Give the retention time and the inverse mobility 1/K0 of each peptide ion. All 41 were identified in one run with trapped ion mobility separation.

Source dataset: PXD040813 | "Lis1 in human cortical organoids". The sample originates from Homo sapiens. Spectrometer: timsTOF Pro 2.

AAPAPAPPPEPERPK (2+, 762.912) RT 19.4 min; 1/K0 = 0.969
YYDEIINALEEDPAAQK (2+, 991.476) RT 67.1 min; 1/K0 = 1.109
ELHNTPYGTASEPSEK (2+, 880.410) RT 16.5 min; 1/K0 = 1.020
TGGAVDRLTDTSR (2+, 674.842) RT 15.8 min; 1/K0 = 0.948
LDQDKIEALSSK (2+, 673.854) RT 25.9 min; 1/K0 = 0.944
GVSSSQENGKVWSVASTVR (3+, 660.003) RT 36.1 min; 1/K0 = 0.901
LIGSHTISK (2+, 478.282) RT 10.0 min; 1/K0 = 0.808
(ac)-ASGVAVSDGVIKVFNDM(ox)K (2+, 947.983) RT 63.8 min; 1/K0 = 1.167
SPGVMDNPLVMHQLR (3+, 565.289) RT 50.1 min; 1/K0 = 0.822
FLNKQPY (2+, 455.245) RT 22.3 min; 1/K0 = 0.766
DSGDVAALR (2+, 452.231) RT 19.0 min; 1/K0 = 0.766
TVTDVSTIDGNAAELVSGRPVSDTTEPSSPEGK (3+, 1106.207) RT 55.7 min; 1/K0 = 1.061
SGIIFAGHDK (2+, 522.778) RT 18.6 min; 1/K0 = 0.843
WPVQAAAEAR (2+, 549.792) RT 29.7 min; 1/K0 = 0.833
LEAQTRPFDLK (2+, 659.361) RT 31.5 min; 1/K0 = 0.935
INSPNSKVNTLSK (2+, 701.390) RT 12.5 min; 1/K0 = 0.947
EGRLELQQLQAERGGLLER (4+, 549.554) RT 48.7 min; 1/K0 = 0.814
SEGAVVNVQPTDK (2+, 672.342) RT 22.4 min; 1/K0 = 0.917
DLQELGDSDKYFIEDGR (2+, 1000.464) RT 55.8 min; 1/K0 = 1.109
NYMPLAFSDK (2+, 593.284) RT 49.6 min; 1/K0 = 0.866
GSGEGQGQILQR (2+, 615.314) RT 14.6 min; 1/K0 = 0.885
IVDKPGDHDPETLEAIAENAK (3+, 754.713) RT 43.9 min; 1/K0 = 0.885
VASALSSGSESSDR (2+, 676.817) RT 11.0 min; 1/K0 = 0.907
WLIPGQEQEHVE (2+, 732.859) RT 50.1 min; 1/K0 = 0.960
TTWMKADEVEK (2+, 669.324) RT 23.0 min; 1/K0 = 0.931
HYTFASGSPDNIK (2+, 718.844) RT 25.4 min; 1/K0 = 0.940
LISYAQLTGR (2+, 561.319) RT 43.8 min; 1/K0 = 0.842
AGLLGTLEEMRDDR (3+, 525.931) RT 55.9 min; 1/K0 = 0.800
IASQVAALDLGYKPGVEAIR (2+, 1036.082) RT 56.6 min; 1/K0 = 1.207
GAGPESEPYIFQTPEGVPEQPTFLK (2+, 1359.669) RT 72.6 min; 1/K0 = 1.277
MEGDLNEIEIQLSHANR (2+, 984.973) RT 55.4 min; 1/K0 = 1.131
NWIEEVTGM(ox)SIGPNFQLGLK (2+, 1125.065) RT 86.9 min; 1/K0 = 1.177
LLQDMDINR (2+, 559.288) RT 37.7 min; 1/K0 = 0.843
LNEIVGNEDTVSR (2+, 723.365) RT 30.2 min; 1/K0 = 0.955
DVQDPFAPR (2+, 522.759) RT 40.2 min; 1/K0 = 0.789
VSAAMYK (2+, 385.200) RT 10.9 min; 1/K0 = 0.688
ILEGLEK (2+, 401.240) RT 27.0 min; 1/K0 = 0.734
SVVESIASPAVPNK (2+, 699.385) RT 40.0 min; 1/K0 = 0.945
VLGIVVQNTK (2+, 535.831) RT 35.9 min; 1/K0 = 0.847
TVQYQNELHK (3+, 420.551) RT 13.0 min; 1/K0 = 0.685
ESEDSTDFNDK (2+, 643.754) RT 11.3 min; 1/K0 = 0.868